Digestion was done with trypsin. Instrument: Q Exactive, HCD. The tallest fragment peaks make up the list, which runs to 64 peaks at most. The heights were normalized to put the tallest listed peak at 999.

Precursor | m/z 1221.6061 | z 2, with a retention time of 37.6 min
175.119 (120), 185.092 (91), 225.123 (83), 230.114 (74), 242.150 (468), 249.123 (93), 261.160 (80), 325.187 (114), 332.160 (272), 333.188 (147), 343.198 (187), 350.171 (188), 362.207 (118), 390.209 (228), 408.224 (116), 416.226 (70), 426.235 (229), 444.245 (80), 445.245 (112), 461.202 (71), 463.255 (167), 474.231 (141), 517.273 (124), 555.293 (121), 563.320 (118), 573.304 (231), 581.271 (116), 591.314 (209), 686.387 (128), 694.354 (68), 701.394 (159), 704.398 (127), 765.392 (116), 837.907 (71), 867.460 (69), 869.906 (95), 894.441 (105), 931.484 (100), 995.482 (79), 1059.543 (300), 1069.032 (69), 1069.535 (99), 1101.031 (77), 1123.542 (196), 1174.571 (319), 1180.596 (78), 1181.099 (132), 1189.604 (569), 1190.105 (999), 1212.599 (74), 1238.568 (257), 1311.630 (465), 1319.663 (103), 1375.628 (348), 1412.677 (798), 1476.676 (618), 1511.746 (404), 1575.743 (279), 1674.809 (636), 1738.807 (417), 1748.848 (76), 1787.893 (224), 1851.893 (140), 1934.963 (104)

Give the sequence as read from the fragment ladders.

The precursor is at m/z 1221.6061, its charge is 2+, and its neutral mass is 2441.198 Da.

y series (read from the C-terminus; start 19.018, water plus a proton):
y1 175.119: +156.101 = R
y3 333.188: +158.069 = a gap consistent with A + S, or G + T
y5 581.271: +248.083 = a gap consistent with M(+15.99) + T
y6 694.354: +113.083 = L/I
y7 765.392: +71.038 = A
y8 894.441: +129.049 = E
y9 995.482: +101.041 = T
y10 1123.542: +128.060 = Q
y11 1238.568: +115.026 = D
y12 1375.628: +137.060 = H
y13 1476.676: +101.048 = T
y14 1575.743: +99.067 = V
y15 1738.807: +163.064 = Y
y16 1851.893: +113.086 = L/I
The gap from the last y ion to the whole peptide (MH+) is 590.31, which corresponds to residues left unassigned

b series, N-terminal residue first, counted from a proton (1.007):
b2 242.150: +241.143 = a gap consistent with L/I + Q
b3 343.198: +101.048 = T
b4 444.245: +101.047 = T
b5 591.314: +147.069 = F
b6 704.398: +113.084 = L/I
b7 867.460: +163.062 = Y
b 1319.663: +452.203 = residues left unassigned
b 1748.848: +429.185 = residues left unassigned

The steps fix {241.143}TTFLYVTHDQTEAL{248.083}{158.069}R, where a mass stands for residues that they leave open. Any L could be I.

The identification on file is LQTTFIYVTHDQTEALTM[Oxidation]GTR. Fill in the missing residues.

241.143 = LQ (calculated 241.143)
248.083 = TM[Oxidation] (calculated 248.083)
158.069 = GT (calculated 158.069)
Calculated mass 2441.190 Da; observed 2441.198 Da.

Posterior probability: 0.99
Annotated peaks:
175.119	y1
225.123	b2-17
230.114	int. QT
242.150	b2
249.123	int. TF
261.160	int. FI
325.187	b3-18
332.160	int. TTF-18
333.188	y3
343.198	b3
350.171	int. TTF
362.207	int. TFI
416.226	y4-64
426.235	b4-18
444.245	b4
463.255	int. TTFI
517.273	y5-64
563.320	a5
573.304	b5-18
581.271	y5
591.314	b5
686.387	b6-18
694.354	y6
701.394	y7-64
704.398	b6
765.392	y7
837.907	y15-64^2+
867.460	b7
869.906	y15^2+
894.441	y8
931.484	y9-64
995.482	y9
1059.543	y10-64
1069.032	y19-64^2+
1069.535	y19-64^2+ isotope
1101.031	y19^2+
1123.542	y10
1174.571	y11-64
1189.604	prec-64^2+
1190.105	prec-64^2+ isotope
1212.599	prec-18^2+
1238.568	y11
1311.630	y12-64
1319.663	b11
1375.628	y12
1412.677	y13-64
1476.676	y13
1511.746	y14-64
1575.743	y14
1674.809	y15-64
1738.807	y15
1748.848	b15
1787.893	y16-64
1851.893	y16
1934.963	y17-64